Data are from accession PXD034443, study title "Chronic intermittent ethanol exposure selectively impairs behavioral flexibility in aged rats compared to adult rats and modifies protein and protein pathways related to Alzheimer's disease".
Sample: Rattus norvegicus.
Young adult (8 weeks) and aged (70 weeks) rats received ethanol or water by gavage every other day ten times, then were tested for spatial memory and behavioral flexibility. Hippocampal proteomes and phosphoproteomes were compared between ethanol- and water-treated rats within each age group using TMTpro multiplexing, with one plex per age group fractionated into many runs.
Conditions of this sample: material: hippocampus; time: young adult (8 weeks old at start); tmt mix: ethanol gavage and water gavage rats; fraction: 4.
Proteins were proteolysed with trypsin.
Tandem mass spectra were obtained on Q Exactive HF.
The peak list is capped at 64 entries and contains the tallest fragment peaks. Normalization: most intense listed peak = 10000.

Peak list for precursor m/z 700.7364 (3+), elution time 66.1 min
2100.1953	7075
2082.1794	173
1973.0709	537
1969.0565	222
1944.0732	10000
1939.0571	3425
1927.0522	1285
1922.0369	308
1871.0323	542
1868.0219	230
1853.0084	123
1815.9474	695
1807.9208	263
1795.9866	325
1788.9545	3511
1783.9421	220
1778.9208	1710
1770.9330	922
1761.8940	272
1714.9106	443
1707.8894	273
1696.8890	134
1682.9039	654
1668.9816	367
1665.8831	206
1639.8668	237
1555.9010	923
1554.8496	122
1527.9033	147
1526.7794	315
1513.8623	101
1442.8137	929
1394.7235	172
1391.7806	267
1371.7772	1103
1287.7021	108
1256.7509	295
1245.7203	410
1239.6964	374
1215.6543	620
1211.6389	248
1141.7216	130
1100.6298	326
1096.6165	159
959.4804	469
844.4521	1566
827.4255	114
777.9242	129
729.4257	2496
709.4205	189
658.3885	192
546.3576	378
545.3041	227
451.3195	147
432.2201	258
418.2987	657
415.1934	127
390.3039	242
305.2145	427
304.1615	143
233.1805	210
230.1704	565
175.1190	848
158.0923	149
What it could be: {"[TMTpro]-LQYK[TMTpro]DDALIQER": "99%"}
Theoretical neutral mass: 2099.1872 Da
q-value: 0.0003
Stretches of unproven order: none
Assigned peaks: 2100.20: p, 729.43: y6, 844.45: y7, 1371.78: b6, 1442.81: b7, 1555.90: b8, 175.12: y1, 418.30: b1, 1682.90: y11, 959.48: y8, 305.21: cleaved tag, 546.36: b2, 1668.98: b9, 1256.75: b5, 1391.78: y9, 432.22: y3, 390.30: a1, 545.30: y4, 1665.88: y11-NH3, 658.39: y5, 709.42: b3, 158.09: y1-NH3, 1527.90: a8, 304.16: y2, 1141.72: b4, 777.92: y10++, 415.19: y3-NH3, 1554.85: y10, 827.43: y7-NH3